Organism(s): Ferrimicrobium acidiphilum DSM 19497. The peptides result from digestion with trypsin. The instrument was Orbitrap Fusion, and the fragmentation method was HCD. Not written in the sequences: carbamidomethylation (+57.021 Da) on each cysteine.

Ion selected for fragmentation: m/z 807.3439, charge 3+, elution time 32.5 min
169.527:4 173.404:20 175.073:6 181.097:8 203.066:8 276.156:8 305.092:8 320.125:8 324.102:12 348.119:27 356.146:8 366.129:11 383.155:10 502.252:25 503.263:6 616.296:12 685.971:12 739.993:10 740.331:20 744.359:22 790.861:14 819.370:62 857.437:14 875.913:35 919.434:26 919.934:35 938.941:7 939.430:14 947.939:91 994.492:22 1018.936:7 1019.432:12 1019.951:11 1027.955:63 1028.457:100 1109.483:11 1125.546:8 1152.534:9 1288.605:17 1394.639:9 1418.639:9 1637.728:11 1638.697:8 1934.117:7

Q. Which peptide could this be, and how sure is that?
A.
1) DSYCGSLGYEYMHIQNPEEK, 0.99

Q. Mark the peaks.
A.
175.073  a2
203.066  b2
276.156  y2
305.092  internal CGS
324.102  internal YC
348.119  b3-H2O
356.146  internal PEE
366.129  b3
502.252  y4
616.296  y5
739.993  y18+++
740.331  y18+++ iso1
744.359  y6
790.861  y12++
819.370  y13++
857.437  y7
875.913  y14++
919.434  y15++
919.934  y15++ iso1
938.941  y16-H2O++
939.430  y16-NH3++
947.939  y16++
994.492  y8
1018.936  y17-H2O++
1019.432  y17-NH3++
1027.955  y17++
1028.457  y17++ iso1
1109.483  y18++
1125.546  y9
1288.605  y10
1637.728  y13